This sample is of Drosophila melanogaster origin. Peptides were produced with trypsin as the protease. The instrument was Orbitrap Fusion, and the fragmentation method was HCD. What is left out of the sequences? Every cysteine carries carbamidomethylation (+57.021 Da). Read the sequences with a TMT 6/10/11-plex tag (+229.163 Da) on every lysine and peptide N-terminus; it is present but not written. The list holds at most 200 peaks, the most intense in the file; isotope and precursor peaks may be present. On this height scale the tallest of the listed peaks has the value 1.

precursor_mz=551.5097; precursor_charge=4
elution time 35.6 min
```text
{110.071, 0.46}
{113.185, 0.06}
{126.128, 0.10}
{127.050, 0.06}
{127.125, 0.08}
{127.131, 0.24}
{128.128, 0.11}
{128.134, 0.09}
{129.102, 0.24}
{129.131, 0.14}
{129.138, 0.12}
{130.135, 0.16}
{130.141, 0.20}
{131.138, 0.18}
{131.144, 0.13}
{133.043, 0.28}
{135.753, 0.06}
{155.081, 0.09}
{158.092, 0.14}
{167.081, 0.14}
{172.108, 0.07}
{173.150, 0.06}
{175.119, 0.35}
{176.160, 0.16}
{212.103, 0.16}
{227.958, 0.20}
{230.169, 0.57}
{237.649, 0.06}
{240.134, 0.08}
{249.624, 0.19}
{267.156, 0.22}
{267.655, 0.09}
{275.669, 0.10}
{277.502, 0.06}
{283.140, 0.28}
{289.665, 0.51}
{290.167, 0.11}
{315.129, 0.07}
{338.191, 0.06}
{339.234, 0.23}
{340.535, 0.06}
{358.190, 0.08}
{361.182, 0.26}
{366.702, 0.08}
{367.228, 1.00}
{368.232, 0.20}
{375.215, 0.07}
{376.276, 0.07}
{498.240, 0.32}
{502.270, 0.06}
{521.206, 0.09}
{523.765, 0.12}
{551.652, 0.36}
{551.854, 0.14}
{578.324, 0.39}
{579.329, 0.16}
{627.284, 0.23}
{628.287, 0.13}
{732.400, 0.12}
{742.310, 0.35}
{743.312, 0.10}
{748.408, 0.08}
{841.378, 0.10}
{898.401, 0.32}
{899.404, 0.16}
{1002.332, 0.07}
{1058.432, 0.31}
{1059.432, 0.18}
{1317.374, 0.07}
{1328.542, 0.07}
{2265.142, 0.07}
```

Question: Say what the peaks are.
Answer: 175.12: y1 +R, 361.18: y3 +GE, 498.24: y4 +H, 249.62: y4^2+, 627.28: y5 +E, 742.31: y6 +D, 841.38: y7 +V, 898.40: y8 +G, 1058.43: y9 +C, 367.23: b1 +H, 578.32: b3 +PN, 289.67: b3^2+, 338.19: b4^2+ +P, 732.40: b5 +G, 366.70: b5^2+, 523.77: b8^2+ +QEG, 158.09: y1-NH3, 521.21: y9-NH3^2+, 358.19: b5-NH3^2+, 339.23: a1, 155.08: PG internal, 212.10: PN internal, 283.14: PGQ internal, 315.13: GQE internal, 110.07: Imm-H, 133.04: Imm-C(cam), 230.17: whole tag, 126.13: reporter ion, 127.13: reporter ion, 127.13: reporter ion, 128.13: reporter ion, 128.13: reporter ion, 129.13: reporter ion, 129.14: reporter ion, 130.14: reporter ion, 130.14: reporter ion, 131.14: reporter ion, 131.14: reporter ion, 290.17: b3^2+ 13C, 368.23: b1 13C, 579.33: b3 13C, 628.29: y5 13C, 743.31: y6 13C, 899.40: y8 13C, 1059.43: y9 13C

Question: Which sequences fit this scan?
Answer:
1. HPNPGQEGVCGVDEHGER: 0.99

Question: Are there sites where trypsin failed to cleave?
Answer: None.

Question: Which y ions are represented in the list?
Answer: y1, y3, y4, y5, y6, y7, y8 and y9.

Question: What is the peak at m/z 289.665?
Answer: The identity of the m/z 289.665 peak is b3^2+: the first 3 residues (HPN), charge 2+.

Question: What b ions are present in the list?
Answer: b1, b3, b4, b5 and b8.